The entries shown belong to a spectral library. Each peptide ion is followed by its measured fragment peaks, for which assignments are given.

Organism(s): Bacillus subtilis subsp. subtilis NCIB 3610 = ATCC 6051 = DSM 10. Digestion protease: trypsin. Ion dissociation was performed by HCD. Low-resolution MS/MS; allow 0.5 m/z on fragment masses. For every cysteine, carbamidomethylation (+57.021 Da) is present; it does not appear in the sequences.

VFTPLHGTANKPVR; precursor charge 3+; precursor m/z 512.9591
```
219.2:77 a2
220.1:14
247.1:32 b2
248.1:9
249.1:10
251.2:9
297.2:9
348.3:16 b3 or b6++
371.2:30 y3
372.1:10 y3 isotope
397.4:18 y11+++
421.7:16 y8++
425.2:18
431.1:13 y12+++
460.1:12
474.3:12
481.3:13 y4-H2O or y9-H2O++
482.0:15
490.5:100 y9++
495.3:14
504.8:40
507.3:11 parent-H2O+++
547.2:22 y10++
551.8:10
586.8:16
595.2:44 y11++
595.9:50
613.3:9 y5
624.1:11
637.2:14
646.2:85 y12++
684.2:8
710.8:24
719.9:17
785.4:12 y7
825.6:12
842.4:46 y8
843.4:30 y8 isotope
979.5:20 y9
980.5:13 y9 isotope
```
How sure: secure, 99%

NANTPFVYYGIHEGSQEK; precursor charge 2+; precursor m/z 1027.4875
```
216.2:19
217.2:9
245.1:16
276.2:5 y2
283.1:7 b3-NH3
287.2:5
297.2:5
300.2:20 b3
315.2:5
344.2:17
346.2:5
355.0:5
356.1:7
383.1:10 b4-H2O
384.1:10 b4-NH3
401.1:29 b4
507.2:6
513.1:5
515.2:5
548.2:12 y5
655.6:5
668.2:5
677.2:16 y6
726.1:5
727.2:9 b7-NH3
796.3:5 y7-H2O
814.3:32 y7
827.5:21 y14++
838.4:6
854.3:13
855.4:100
856.4:7
927.3:6 y8
984.5:26 y9
985.6:6 y9 isotope
1009.6:6
1010.5:7
1018.6:6 parent-H2O++
1147.5:22 y10
1148.4:10 y10 isotope
```
How sure: secure, 99%

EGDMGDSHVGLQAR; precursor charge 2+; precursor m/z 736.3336
```
219.2:14
234.3:15
243.1:16
246.2:17 y2
284.1:24 b3-H2O
302.0:100 b3
303.0:24
321.2:13
339.2:18
369.1:13
374.2:18 y3
390.6:14 y7++
397.2:13
415.1:23 b4-H2O
418.2:61
419.2:34
434.3:13 y8++
487.2:13 y4
496.1:12
537.4:15
544.2:97 y5
545.3:22 y5 isotope
555.2:16
585.8:24 y11++
643.3:65 y6
644.3:19 y6 isotope
718.4:34
719.3:14
727.3:21 parent-H2O++
780.4:35 y7
811.3:19 b8-H2O
829.3:14 b8
867.3:32 y8
868.4:12 y8 isotope
957.3:24
958.3:50
1039.5:44 y10
1040.5:14 y10 isotope
1056.5:12
1057.5:20
```
How sure: secure, 99%